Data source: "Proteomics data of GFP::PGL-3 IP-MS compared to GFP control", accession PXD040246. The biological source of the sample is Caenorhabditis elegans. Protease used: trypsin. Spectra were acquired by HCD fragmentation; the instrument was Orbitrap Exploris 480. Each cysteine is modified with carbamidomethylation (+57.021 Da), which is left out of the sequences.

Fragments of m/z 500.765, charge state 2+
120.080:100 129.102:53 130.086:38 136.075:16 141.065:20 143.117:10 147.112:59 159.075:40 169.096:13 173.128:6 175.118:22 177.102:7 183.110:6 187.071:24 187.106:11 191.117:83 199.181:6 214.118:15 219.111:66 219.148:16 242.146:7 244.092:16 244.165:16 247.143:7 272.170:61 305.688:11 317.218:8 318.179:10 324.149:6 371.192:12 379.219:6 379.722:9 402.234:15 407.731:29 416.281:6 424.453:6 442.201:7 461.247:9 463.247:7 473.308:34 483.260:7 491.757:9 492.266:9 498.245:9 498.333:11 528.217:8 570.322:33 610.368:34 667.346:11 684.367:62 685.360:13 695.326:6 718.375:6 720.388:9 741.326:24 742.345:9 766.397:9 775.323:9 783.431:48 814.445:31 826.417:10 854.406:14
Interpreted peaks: 120.080 [imm(F)]; 129.102 [y1-H2O]; 130.086 [y1-NH3]; 147.112 [y1]; 159.075 [a2]; 187.071 [b2]; 214.118 [int. GVG]; 244.092 [b3]; 305.688 [y6++]; 317.218 [y3]; 379.219 [y7++]; 407.731 [y8++]; 416.281 [y4]; 463.247 [y9-H2O++]; 473.308 [y5]; 491.757 [prec-H2O++]; 528.217 [b5]; 610.368 [y6]; 741.326 [b8]; 814.445 [y8]; 826.417 [a9]; 854.406 [b9]
Likeliest peptide: GEGFHGVGIK
How sure: almost certain, 99%
Chemical formula: C45H69N13O13
Calculated mass: 999.5138 Da
Matched intensity: 45%
Bonds covered: 8 of 9
From protein: Vesicle-fusing ATPase (nsf-1, Q94392)
Species: Caenorhabditis elegans
Residues whose order the peaks leave open: G1-E2